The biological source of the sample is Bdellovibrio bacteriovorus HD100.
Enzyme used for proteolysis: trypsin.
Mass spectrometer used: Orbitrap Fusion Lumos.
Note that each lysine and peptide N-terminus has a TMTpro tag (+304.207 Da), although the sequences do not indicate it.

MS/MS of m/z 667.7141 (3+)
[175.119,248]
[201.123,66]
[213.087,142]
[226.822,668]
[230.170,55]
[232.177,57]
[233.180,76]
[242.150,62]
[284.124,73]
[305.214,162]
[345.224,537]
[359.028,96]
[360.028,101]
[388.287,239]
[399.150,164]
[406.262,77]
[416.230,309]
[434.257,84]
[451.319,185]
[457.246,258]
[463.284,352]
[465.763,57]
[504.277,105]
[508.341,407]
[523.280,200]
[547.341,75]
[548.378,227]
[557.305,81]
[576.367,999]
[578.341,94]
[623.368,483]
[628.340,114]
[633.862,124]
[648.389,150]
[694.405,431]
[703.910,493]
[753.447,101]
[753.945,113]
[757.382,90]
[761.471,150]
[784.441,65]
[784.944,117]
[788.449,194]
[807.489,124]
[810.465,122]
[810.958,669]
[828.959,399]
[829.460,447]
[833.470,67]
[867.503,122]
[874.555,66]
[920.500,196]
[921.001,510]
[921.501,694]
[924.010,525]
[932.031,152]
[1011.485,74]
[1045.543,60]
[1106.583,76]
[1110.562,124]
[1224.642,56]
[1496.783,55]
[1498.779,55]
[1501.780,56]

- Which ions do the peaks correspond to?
  y1 at 175.119, whole tag at 305.214, y3 at 345.224, a1 at 406.262, b1 at 434.257, y8^2 at 457.246, b2 at 547.341, y5 at 557.305, y6 at 628.340, b3 at 648.389, y7 at 757.382, b4 at 761.471, y14^2 at 784.441, y14^2 13C at 784.944, b12^2 at 828.959, b12^2 13C at 829.460, b5 at 874.555, y9-17 at 1011.485, y10-17 at 1110.562

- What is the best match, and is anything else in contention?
  EITLIVDREAPDVAR
How sure: very strong

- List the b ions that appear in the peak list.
  b1, b2, b3, b4, b5 and b12.

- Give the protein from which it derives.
  Flp pilus assembly protein TadA (TadA, Q6MRH3), residues 324 to 338.

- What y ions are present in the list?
  y1, y3, y5, y6, y7, y8 and y14.

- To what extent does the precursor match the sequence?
  By calculation the m/z is 667.7148, which means an error of -1.1 ppm.